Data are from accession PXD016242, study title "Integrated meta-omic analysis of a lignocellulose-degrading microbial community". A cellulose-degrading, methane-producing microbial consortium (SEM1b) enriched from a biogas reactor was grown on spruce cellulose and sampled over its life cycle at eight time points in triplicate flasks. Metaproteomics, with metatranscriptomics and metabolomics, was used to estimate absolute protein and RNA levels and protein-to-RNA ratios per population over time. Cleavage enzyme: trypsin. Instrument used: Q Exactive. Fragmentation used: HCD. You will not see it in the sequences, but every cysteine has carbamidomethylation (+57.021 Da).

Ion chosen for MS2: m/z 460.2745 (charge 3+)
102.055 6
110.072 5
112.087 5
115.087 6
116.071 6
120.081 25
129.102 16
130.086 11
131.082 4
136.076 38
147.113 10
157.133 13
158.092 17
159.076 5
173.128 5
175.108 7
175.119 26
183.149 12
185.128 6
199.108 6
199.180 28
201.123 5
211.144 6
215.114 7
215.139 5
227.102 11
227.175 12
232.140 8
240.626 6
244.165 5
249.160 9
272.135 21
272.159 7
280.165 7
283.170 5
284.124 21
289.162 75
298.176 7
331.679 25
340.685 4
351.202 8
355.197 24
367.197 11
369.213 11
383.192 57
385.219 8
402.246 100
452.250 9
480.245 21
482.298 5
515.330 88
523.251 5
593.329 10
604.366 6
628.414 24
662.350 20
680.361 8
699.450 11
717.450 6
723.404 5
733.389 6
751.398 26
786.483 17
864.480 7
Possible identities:
- PEGVPISAILIGGR [confident]
PTMs: none
Formula: C62H107N17O18
Theoretical neutral mass: 1377.7980 Da
Error: +2.7 ppm
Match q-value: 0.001
Protein match: Phosphoenolpyruvate carboxykinase [GTP] (pckG, A3DJE3)
Neutral mass: 1377.802 Da
Cleavage: one end was not made by the enzyme
Labelled peaks: imm(E) at 102.055, imm(R-NH3) at 112.087, int. SA-CO at 131.082, int. AI-CO at 157.133, y1-NH3 at 158.092, int. SA at 159.076, int. IS-CO at 173.128, y1 at 175.119, int. PI-CO at 183.149, int. AI at 185.128, a2 at 199.108, int. IL-CO at 199.180, int. IS at 201.123, int. PI at 211.144, y2-NH3 at 215.114, b2 at 227.102, int. IL at 227.175, y2 at 232.140, y3-NH3 at 272.135, int. ISA at 272.159, int. PIS-H2O at 280.165, b3 at 284.124, y3 at 289.162, int. PIS at 298.176, a4 at 355.197, int. PISA at 369.213, b4 at 383.192, y4-NH3 at 385.219, y4 at 402.246, a5 at 452.250, b5 at 480.245, int. PISAI at 482.298, y5 at 515.330, b6 at 593.329, y6 at 628.414, b7-H2O at 662.350, b7 at 680.361, y7 at 699.450, a8 at 723.404, b8-H2O at 733.389, b8 at 751.398, y8 at 786.483, b9 at 864.480